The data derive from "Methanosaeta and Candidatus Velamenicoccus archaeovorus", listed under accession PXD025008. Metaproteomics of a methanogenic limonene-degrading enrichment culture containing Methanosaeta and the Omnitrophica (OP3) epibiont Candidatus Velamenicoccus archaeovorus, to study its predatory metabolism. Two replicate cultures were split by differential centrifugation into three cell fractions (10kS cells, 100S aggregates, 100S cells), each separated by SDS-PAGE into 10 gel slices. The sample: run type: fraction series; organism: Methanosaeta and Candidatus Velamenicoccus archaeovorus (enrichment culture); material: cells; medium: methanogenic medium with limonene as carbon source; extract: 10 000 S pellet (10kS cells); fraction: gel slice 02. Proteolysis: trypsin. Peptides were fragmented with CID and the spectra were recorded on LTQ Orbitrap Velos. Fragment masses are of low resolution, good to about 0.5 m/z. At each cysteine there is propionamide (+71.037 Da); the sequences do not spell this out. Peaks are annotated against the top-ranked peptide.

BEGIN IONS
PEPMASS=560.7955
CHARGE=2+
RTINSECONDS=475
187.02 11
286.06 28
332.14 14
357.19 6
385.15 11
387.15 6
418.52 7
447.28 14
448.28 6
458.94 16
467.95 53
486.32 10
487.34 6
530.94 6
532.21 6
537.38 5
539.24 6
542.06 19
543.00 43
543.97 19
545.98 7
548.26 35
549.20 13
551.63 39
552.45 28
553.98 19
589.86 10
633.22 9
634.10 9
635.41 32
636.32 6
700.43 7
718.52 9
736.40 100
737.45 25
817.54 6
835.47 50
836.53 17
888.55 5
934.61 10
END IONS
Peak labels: 332.14: y3 | 447.28: y4 | 548.26: y5 | 635.41: y6 | 736.40: y7 | 835.47: y8 | 418.52: y8^2 | 934.61: y9 | 467.95: y9^2 | 532.21: y10^2 | 187.02: b2 | 286.06: b3 | 385.15: b4 | 486.32: b5 | 718.52: y7-H2O | 817.54: y8-H2O | 458.94: y9-H2O^2 | 357.19: a4 | 551.63: p-H2O^2 | 549.20: y5+i | 636.32: y6+i | 737.45: y7+i | 836.53: y8+i
Possible sequences: {"GEVVTSTN[+0.9840]GKK": "98%"}
PTMs: deamidation on N8
Formula: C46H81N13O19
Theoretical neutral mass: 1119.5772 Da
Precursor mass error: -0.6 ppm
Cleavages seen: 8 of 10
Measured neutral mass: 1119.576 Da
Order not shown by the fragments: G9-K11